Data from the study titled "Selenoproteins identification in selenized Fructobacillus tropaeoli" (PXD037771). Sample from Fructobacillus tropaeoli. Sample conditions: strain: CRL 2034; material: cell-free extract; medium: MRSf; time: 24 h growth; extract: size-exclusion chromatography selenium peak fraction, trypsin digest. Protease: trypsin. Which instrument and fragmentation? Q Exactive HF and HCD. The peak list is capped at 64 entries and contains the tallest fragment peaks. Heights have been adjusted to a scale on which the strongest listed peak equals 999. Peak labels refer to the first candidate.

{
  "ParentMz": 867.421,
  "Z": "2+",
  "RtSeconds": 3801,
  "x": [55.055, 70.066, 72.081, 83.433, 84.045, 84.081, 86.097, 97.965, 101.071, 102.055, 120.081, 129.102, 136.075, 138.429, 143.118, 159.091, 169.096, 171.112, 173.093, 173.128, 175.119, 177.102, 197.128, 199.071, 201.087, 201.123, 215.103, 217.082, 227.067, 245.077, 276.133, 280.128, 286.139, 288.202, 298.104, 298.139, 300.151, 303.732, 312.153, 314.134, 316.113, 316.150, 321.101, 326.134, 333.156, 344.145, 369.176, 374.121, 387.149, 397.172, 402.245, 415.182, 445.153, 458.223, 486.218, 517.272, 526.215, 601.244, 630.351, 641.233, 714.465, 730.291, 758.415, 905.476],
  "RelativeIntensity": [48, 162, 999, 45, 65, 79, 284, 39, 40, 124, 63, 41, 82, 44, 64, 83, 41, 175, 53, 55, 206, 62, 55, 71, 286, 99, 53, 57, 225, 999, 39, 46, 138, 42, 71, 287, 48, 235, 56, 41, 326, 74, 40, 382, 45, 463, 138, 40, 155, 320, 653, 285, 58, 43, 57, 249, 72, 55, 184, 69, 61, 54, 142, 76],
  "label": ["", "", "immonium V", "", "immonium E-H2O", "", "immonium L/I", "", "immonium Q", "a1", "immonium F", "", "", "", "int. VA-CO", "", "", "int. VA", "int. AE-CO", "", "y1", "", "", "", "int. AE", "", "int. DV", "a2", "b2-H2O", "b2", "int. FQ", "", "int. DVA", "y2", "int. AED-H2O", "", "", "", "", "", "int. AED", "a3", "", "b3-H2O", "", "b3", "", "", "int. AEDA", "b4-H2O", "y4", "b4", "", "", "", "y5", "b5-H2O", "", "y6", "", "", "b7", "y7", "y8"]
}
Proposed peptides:
- EDVAEDAVFQIDGGLR: 0.99
Modifications: none
Chemical formula: C74H116N20O28
Explained intensity: 76%
Cleavages seen: 11 of 15
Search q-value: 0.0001
Precursor neutral mass: 1732.827 Da
Residues whose order the peaks leave open: E1-D2, E5-A7